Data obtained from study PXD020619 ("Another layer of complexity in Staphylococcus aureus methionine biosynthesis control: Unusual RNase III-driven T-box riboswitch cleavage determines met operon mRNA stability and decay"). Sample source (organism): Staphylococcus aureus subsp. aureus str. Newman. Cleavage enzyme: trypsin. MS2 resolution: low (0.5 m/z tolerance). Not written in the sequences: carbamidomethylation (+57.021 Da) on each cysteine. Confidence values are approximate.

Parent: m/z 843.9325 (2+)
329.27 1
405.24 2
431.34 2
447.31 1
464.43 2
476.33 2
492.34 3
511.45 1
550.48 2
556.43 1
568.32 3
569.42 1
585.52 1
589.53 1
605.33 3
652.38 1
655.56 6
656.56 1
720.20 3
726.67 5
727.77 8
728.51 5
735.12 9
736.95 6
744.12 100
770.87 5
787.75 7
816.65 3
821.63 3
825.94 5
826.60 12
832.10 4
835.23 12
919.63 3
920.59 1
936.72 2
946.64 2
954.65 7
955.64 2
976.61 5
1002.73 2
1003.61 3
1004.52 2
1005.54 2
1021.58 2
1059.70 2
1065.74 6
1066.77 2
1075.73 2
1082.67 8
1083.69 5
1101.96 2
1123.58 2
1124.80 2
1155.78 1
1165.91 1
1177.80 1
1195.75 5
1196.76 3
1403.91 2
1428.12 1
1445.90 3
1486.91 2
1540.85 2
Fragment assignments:
| m/z | ion |
|---|---|
| 431.34 | y3 |
| 568.32 | y4 |
| 655.56 | y5 |
| 726.67 | y6 |
| 954.65 | y8 |
| 1082.67 | y9 |
| 1195.75 | y10 |
| 736.95 | y12++ |
| 787.75 | y13++ |
| 492.34 | b4 |
| 605.33 | b5 |
| 1403.91 | b12 |
| 1540.85 | b13 |
| 821.63 | y7-H2O |
| 1065.74 | y9-NH3 |
| 835.23 | parent-H2O++ |
| 569.42 | y4 13C |
| 656.56 | y5 13C |
| 955.64 | y8 13C |
| 1066.77 | y9-NH3 13C |
| 1083.69 | y9 13C |
| 1196.76 | y10 13C |
First choice: ITNYIQDLASHFHK
How sure: 0.99
Molecular formula: C77H115N21O22; Share of listed intensity explained: 31%; Bonds covered: 11 of 13; Taxon: Staphylococcus aureus; Neutral mass: 1685.850 Da; Order taken from the database: N3-Y4, D7-L8